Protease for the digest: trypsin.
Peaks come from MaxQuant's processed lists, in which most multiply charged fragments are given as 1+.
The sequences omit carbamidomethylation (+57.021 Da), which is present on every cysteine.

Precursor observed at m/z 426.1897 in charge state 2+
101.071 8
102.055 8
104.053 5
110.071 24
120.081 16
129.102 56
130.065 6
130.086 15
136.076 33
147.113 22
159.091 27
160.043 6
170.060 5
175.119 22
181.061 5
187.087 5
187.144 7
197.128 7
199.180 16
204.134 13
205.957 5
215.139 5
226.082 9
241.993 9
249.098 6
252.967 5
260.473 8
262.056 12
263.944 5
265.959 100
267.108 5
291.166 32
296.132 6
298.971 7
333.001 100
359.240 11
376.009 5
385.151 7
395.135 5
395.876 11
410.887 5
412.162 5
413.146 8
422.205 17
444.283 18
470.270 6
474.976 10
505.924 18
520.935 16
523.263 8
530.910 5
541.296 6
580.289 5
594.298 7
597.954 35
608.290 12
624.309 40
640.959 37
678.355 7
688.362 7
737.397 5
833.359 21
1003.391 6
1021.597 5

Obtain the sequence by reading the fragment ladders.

Precursor (2+) at m/z 426.1897: neutral mass 850.365 Da.

Start at 19.018 (water plus a proton) and follow the y series from the C-terminus:
y1 147.113: +128.095 = K
y2 204.134: +57.021 = G
y3 291.166: +87.032 = S
y4 422.205: +131.039 = M
y5 608.290: +186.085 = W
Step from the last y ion to MH+: 243.08 = a mass that would fit D + Q, or E + N, or G + W

Putting the steps together: <243.08>WMSGK. This is not a full sequence.

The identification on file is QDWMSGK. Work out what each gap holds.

Gap 243.08 -> QD (243.086)
Peptide mass: 850.364 Da (calculated).

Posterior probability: 99%
Assigned peaks: 101.071 is a1 | 104.053 is imm M | 129.102 is y1-H2O | 130.086 is y1-NH3 | 147.113 is y1 | 159.091 is imm W | 204.134 is y2 | 226.082 is b2-H2O | 291.166 is y3 | 296.132 is y5-NH3^2 | 412.162 is b3-H2O | 413.146 is b3-NH3 | 422.205 is y4 | 608.290 is y5